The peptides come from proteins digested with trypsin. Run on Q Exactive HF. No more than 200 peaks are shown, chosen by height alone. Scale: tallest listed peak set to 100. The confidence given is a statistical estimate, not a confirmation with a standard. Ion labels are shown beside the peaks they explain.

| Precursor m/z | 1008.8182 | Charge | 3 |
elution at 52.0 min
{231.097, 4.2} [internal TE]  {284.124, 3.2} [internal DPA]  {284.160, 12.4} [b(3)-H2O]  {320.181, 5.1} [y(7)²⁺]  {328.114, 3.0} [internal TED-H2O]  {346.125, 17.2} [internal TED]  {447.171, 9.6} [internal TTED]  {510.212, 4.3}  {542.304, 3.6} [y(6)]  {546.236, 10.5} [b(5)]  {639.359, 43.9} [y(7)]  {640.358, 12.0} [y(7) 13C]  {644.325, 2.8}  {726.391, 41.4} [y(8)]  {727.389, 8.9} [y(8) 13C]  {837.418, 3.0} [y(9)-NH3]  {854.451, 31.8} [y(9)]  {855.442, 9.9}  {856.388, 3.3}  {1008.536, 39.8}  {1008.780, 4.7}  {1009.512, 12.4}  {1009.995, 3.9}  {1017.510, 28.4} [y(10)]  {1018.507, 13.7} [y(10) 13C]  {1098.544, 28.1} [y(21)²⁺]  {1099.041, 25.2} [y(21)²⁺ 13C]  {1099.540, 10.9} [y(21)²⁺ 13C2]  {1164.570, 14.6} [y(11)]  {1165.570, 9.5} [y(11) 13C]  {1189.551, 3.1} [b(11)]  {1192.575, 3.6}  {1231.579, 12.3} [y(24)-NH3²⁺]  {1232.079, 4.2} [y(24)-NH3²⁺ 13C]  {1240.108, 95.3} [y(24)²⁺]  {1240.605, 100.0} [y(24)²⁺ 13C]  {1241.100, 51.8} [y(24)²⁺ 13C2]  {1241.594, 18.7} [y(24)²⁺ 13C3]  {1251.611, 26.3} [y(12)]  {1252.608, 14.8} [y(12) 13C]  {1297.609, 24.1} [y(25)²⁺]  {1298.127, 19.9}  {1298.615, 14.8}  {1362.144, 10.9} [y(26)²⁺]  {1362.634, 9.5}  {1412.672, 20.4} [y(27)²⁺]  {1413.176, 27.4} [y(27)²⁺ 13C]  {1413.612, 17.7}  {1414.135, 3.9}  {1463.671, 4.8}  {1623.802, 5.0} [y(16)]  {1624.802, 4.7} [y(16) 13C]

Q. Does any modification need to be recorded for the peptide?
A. None.

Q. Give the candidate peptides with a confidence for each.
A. VTTEDPADGFRPDTGTISFYQSPGGPGVR (prob. 0.99)

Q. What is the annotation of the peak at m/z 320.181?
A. The peak at m/z 320.181 belongs to y(7)²⁺, i.e. the last 7 residues (PGGPGVR), charge 2+.

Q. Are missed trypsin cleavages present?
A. No missed sites.

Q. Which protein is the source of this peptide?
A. Pyruvate carboxylase (FRAAL0680, Q0RSV0), residues 351 to 379.